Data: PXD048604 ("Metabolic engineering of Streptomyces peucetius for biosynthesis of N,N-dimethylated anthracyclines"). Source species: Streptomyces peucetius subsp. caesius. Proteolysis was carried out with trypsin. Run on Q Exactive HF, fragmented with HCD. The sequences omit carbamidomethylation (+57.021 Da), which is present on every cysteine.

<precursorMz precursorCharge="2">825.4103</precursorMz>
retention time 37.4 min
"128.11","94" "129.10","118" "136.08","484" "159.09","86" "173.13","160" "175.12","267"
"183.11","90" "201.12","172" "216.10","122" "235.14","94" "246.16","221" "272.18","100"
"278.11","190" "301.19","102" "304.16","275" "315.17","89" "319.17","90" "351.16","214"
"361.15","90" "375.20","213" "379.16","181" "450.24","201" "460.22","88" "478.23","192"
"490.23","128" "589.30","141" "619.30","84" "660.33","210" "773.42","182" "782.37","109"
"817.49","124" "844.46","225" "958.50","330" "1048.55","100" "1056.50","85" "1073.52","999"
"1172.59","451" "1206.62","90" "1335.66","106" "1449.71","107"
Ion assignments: y1 = 175.12, y2 = 246.16, y3 = 375.20, y4 = 490.23, y5 = 589.30, y6 = 660.33, y7 = 773.42, y8 = 844.46, y9 = 958.50, y10 = 1073.52, y11 = 1172.59, y12 = 1335.66, y14 = 1449.71, b2 = 201.12, b4 = 315.17, b5 = 478.23, y10-NH3 = 1056.50, b2-H2O = 183.11, b5-H2O = 460.22, a2 = 173.13, a5 = 450.24, internal-TGG = 216.10, internal-GGY = 278.11, internal-TGGY = 379.16, imm. Y = 136.08
Likeliest peptide: VTGGYVN[Deamidated]NALAVDEAR (0.98)
Modifications: deamidation on N7
Molecular formula: C70H112N20O26
Observed mass: 1648.806 Da
Order taken from the database: V1-T2